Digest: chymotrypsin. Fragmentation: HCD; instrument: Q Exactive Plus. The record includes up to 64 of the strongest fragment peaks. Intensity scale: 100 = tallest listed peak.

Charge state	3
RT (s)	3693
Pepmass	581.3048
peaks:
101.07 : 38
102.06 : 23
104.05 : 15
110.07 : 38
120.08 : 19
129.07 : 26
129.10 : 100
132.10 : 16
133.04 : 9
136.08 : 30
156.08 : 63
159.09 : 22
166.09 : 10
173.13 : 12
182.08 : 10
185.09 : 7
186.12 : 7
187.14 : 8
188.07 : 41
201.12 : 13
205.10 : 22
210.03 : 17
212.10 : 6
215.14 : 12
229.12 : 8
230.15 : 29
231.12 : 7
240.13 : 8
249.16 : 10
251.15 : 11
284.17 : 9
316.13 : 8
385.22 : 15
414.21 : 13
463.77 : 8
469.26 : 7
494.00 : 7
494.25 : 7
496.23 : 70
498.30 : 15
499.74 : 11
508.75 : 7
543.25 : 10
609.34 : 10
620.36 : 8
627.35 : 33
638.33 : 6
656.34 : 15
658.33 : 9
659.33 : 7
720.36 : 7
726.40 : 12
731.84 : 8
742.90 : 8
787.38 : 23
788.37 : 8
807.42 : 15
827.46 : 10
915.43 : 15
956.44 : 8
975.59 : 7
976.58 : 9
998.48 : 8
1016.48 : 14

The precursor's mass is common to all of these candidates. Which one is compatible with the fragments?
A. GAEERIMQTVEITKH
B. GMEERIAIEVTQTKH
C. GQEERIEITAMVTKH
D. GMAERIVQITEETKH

A, i.e. GAEERIMQTVEITKH. Ion matches (b and y): 15 for A, 4 for B, 3 for C and 4 for D.

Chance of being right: 90%
Peak assignments: a2+ = 101.07, immonium E = 102.06, immonium M = 104.05, immonium H = 110.07, b2+ = 129.07, y1+ = 156.08, y2+ = 284.17, y3+ = 385.22, y8-H2O++ = 469.26, y4+ = 498.30, b9-H2O++ = 499.74, b9++ = 508.75, b5+ = 543.25, y5-H2O+ = 609.34, y5+ = 627.35, b6-H2O+ = 638.33, b6+ = 656.34, y12++ = 742.90, b7+ = 787.38, y13++ = 807.42, y7+ = 827.46, b8+ = 915.43, b9-H2O+ = 998.48, b9+ = 1016.48